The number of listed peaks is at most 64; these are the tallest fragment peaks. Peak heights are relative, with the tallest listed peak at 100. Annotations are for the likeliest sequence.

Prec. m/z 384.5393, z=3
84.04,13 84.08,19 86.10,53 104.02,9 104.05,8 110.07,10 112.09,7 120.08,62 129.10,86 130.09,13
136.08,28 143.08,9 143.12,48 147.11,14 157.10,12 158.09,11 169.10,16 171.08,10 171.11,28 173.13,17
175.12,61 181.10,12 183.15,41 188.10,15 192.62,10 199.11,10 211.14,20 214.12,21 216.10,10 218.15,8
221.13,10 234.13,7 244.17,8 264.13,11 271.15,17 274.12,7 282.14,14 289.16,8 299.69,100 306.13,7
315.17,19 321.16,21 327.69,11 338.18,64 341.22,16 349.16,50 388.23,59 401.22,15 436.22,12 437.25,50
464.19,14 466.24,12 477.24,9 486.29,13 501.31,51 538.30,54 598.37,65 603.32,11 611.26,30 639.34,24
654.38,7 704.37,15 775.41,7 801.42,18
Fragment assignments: immonium R-17 112.09, immonium Y 136.08, y1-17 158.09, y1 175.12, b2 214.12, b3 315.17, y2-17 321.16, y2 338.18, y3 437.25, y4 538.30, y5 639.34
Sequence: VNTPTTTVYR, 0.99
Modified residues: none; Calculated monoisotopic mass: 1150.5982 Da; Error: -1.9 ppm; Intensity explained: 24%; Bond coverage: 7 of 9; From protein: Threonine--tRNA ligase 1, cytoplasmic (Tars1, Q9D0R2); Position in protein: 243-252; Species: Mus musculus

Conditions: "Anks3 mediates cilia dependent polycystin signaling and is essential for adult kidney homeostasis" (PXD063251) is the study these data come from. The sample comes from Mus musculus. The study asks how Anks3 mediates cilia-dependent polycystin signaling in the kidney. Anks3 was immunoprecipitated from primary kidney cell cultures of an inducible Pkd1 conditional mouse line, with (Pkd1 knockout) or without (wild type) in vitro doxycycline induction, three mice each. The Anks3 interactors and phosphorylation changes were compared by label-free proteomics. The sample: strain: Pkd1 flox/flox; Pax8rtTA; TetOCre; material: primary kidney cell culture; extract: anti-Anks3 immunoprecipitate, 75 kDa gel band. The digesting enzyme was trypsin. Spectra were acquired on Q Exactive Plus.